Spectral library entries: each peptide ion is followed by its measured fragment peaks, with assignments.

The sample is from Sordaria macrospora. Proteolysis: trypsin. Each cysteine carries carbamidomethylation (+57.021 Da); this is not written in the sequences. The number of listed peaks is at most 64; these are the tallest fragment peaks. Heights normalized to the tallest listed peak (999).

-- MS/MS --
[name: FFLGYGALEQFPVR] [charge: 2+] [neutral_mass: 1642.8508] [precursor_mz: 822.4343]
peak	Ion m/z	Abund	ion
1	120.074	435
2	121.085	36
3	126.451	16
4	136.075	212	Imm-Y
5	175.119	103	y1+
6	193.097	35	int(GY-CO)
7	221.092	36	int(GY)
8	233.164	51	int(FL-CO)
9	261.159	61	int(FL)
10	267.149	867	a2+
11	273.159	21
12	278.113	36	int(GYG)
13	292.128	24	int(YGA)
14	295.144	689	b2+
15	318.180	93	int(FLG)
16	334.177	32	int(LGY)
17	346.179	17
18	349.150	37	int(GYGA)
19	352.164	16
20	354.213	57	y3-NH3+
21	363.206	42
22	368.160	52
23	371.239	314	y3+
24	385.188	59
25	389.145	84
26	390.215	19	b3-H2O+
27	408.228	60	b3+
28	413.184	82
29	417.214	21
30	434.240	69
31	436.220	17
32	437.249	44
33	453.248	51
34	460.181	58
35	462.234	20
36	465.249	64	b4+
37	481.245	18	int(FLGY)
38	518.310	184	y4+
39	526.266	35
40	583.294	18
41	600.317	58
42	629.339	21	y5-NH3+
43	646.367	264	y5+
44	701.397	16
45	738.352	17
46	757.392	29	y6-H2O+
47	775.409	416	y6+
48	813.919	17	precursor-NH3++
49	888.492	404	y7+
50	959.532	248	y8+
51	999.536	28
52	1016.549	999	y9+
53	1018.539	20
54	1179.614	269	y10+
55	1180.617	296	y10+ M+1
56	1219.618	32	y11-NH3+
57	1236.638	722	y11+
58	1237.641	779	y11+ M+1
59	1238.628	39
60	1334.688	16
61	1349.720	129	y12+
62	1350.728	494
63	1351.706	21
64	1497.773	18
Confidence in the match: 99%

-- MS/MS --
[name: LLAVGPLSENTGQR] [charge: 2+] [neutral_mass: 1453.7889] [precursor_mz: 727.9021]
peak	Ion m/z	Abund	ion
1	127.086	19	int(GP-CO)
2	143.118	61	int(AV-CO)
3	155.081	36	int(GP)
4	171.113	30	int(AV)
5	175.118	23	y1+
6	183.149	34	int(PL-CO)
7	185.128	30	int(LA)
8	199.180	194	a2+
9	211.144	11	int(PL)
10	227.175	393	b2+
11	228.134	28	int(AVG)
12	253.190	11
13	268.165	23	int(GPL)
14	284.196	68	int(LAV)
15	298.212	396	b3+
16	313.223	32
17	327.240	10
18	339.239	10
19	341.216	57	int(LAVG)
20	355.234	53
21	360.197	30	y3+
22	369.285	59	a4+
23	397.279	25	b4+
24	409.281	10
25	426.306	35
26	461.244	33	y4+
27	501.255	58	y9++
28	529.768	39	y10++
29	575.290	67	y5+
30	704.330	117	y6+
31	773.341	11
32	791.362	275	y7+
33	904.450	71	y8+
34	984.474	16	y9-NH3+
35	1001.501	609	y9+
36	1040.500	26	y10-H2O+
37	1041.486	37	y10-NH3+
38	1058.520	999	y10+
39	1157.587	205	y11+
40	1193.582	10
41	1228.625	170	y12+
Confidence in the match: 99%

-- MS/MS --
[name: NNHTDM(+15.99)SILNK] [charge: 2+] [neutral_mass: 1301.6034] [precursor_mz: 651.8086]
peak	Ion m/z	Abund	ion
1	110.069	484	Imm-H
2	112.087	46
3	129.102	484	y1-H2O+
4	130.087	119	y1-NH3+
5	147.113	257	y1+
6	157.108	44
7	167.094	143
8	175.119	98
9	195.087	219
10	212.067	76	b2-NH3+
11	222.087	103
12	226.119	199
13	229.093	48	b2+
14	239.114	711
15	243.110	50
16	244.128	171	y2-NH3+
17	253.092	232
18	255.145	47
19	261.156	447	y2+
20	272.172	98
21	314.146	87
22	347.205	147
23	348.144	145	b3-H2O+
24	349.127	52	b3-NH3+
25	358.165	84
26	366.152	110	b3+
27	374.239	287	y3+
28	376.170	173
29	491.203	47
30	496.764	102
31	505.769	176	y9-CH4SO++
32	513.317	161
33	523.793	173
34	528.756	58	y9-H2O++
35	532.795	454
36	537.767	211	y9++
37	582.228	48	b5+
38	594.795	48	y10++
39	601.328	120
40	611.300	164
41	612.392	196
42	619.813	163	precursor-CH4SO++
43	625.327	99
44	634.296	57
45	642.845	63
46	643.370	111
47	689.396	114
48	711.454	154
49	772.429	46
50	798.290	120	b7-H2O+
51	812.497	494
52	816.299	161	b7+
53	826.453	107
54	836.420	52	y7+
55	873.476	202
56	911.375	154	b8-H2O+
57	927.529	814
58	929.388	167	b8+
59	937.471	241	y8+
60	939.576	133
61	956.543	176
62	1060.561	126
63	1064.582	999
64	1074.525	65	y9+
Confidence in the match: 99%

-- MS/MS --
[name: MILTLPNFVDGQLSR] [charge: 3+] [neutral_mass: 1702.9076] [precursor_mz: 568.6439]
peak	Ion m/z	Abund	ion
1	120.077	486
2	120.467	14
3	121.777	13
4	126.450	14
5	126.473	14
6	133.101	69
7	158.092	13	y1-NH3+
8	172.115	100
9	175.118	72	y1+
10	187.144	19	int(LT-CO)
11	197.130	35	int(LT-H2O)
12	199.179	19
13	212.103	193	int(PN)
14	215.139	25	int(LT)
15	217.137	377	a2+
16	219.149	25
17	245.132	162	b2+
18	249.748	14
19	260.108	16
20	262.151	40	y2+
21	265.579	13
22	299.845	15
23	301.116	37	int(DGQ)
24	310.213	100	int(ILT-H2O)
25	314.148	77
26	328.169	21
27	328.222	26	int(ILT)
28	346.180	16
29	346.775	15
30	358.213	65	b3+
31	359.171	113	int(PNF)
32	375.235	77	y3+
33	413.216	59
34	414.200	17	int(DGQL)
35	441.253	201	b4-H2O+
36	459.264	101	b4+
37	472.255	27	int(LPNF)
38	489.073	18
39	499.301	18
40	503.295	24	y4+
41	554.338	164	b5-H2O+
42	560.315	517	y5+
43	572.346	105	b5+
44	657.333	53	y6-H2O+
45	675.342	999	y6+
46	686.339	26
47	774.411	345	y7+
48	783.446	34	b7+
49	799.416	23
50	921.476	97	y8+
51	1004.526	115
52	1035.518	45	y9+
53	1132.562	107	y10+
Confidence in the match: 99%

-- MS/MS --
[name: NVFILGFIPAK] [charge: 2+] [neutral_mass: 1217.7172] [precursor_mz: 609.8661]
peak	Ion m/z	Abund	ion
1	84.080	13	Imm-K-NH3
2	86.097	118	Imm-L/I
3	87.055	11	a1+
4	88.040	39
5	110.071	12
6	120.081	277	Imm-F
7	126.460	13
8	127.087	49
9	129.103	60	y1-H2O+
10	130.087	24	y1-NH3+
11	141.102	107	int(PA-CO)
12	147.113	112	y1+
13	169.097	153	int(PA)
14	186.124	999	a2+
15	187.108	13
16	199.181	11
17	213.159	16
18	214.118	455	b2+
19	218.150	65	y2+
20	231.043	48
21	233.041	18
22	233.164	151	int(FI-CO)
23	247.144	21	int(VF)
24	261.161	87	int(FI)
25	282.181	12	int(IPA)
26	297.191	38	y3-H2O+
27	300.983	165
28	301.838	29
29	302.150	28
30	302.982	77
31	304.995	21
32	315.202	917	y3+
33	316.164	15
34	318.182	119	int(LGF)
35	333.192	20	a3+
36	343.176	32	b3-H2O+
37	344.161	32	b3-NH3+
38	355.069	11
39	361.186	393	b3+
40	377.994	34
41	403.270	63
42	428.286	118	y4+
43	429.248	16	int(FIPA)
44	431.266	113	int(FILG)
45	446.274	12	a4+
46	465.252	54
47	474.270	47	b4+
48	481.023	116
49	499.330	17
50	516.352	12
51	533.315	11
52	535.033	33
53	544.350	16
54	550.338	85
55	575.352	27	y5+
56	578.334	119
57	632.377	254	y6+
58	646.385	27
59	663.424	28
60	691.415	37
61	745.462	277	y7+
62	858.547	137	y8+
63	1005.614	323	y9+
64	1114.653	21
Confidence in the match: 99%